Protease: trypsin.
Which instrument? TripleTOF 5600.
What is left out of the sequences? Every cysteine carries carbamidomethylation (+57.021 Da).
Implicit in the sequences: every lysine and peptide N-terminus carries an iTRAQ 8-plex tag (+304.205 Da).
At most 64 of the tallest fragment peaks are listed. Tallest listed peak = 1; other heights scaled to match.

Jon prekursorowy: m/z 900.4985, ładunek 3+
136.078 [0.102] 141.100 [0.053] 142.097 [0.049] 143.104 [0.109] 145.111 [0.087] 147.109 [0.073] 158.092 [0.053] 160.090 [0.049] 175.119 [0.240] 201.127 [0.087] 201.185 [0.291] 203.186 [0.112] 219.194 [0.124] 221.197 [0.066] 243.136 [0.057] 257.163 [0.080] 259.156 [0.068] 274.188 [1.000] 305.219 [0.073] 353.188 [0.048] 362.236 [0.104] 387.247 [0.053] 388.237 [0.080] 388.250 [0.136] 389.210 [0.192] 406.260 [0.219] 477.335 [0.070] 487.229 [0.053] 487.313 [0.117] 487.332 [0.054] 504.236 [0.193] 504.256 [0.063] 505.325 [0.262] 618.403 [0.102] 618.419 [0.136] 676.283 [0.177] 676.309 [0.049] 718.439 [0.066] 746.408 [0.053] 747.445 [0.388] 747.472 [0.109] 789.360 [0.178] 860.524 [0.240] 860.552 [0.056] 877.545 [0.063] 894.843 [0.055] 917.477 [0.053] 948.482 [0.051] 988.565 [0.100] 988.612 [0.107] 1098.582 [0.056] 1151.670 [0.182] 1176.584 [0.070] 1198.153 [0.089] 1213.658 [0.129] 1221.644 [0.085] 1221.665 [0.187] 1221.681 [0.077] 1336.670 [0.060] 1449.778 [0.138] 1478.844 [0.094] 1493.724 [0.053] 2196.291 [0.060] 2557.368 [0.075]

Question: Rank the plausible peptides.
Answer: TVLELQYVLDKLGDDDVR
Posterior probability: 0.99

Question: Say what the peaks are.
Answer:
175.119  y1
274.188  y2
389.210  y3
504.236  y4
676.283  y6
789.360  y7
1221.681  y8
1449.778  y10
406.260  b1
505.325  b2
618.419  b3
747.445  b4
860.552  b5
988.612  b6
1151.670  b7
1478.844  b10
2196.291  b14
1213.658  b16++
158.092  y1-NH3
257.163  y2-NH3
487.313  b2-H2O
477.335  a2
894.843  prec-NH3+++
243.136  internal-LE
718.439  internal-DKLG
136.078  immonium Y

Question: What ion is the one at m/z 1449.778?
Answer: m/z 1449.778 is y10: the last 10 residues (LDKLGDDDVR), charge 1+.

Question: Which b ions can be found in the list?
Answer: b1, b2, b3, b4, b5, b6, b7, b10, b14 and b16.

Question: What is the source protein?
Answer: Caprin-1 (Caprin1, Q60865), residues 146 to 163.

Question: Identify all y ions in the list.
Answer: y1, y2, y3, y4, y6, y7, y8 and y10.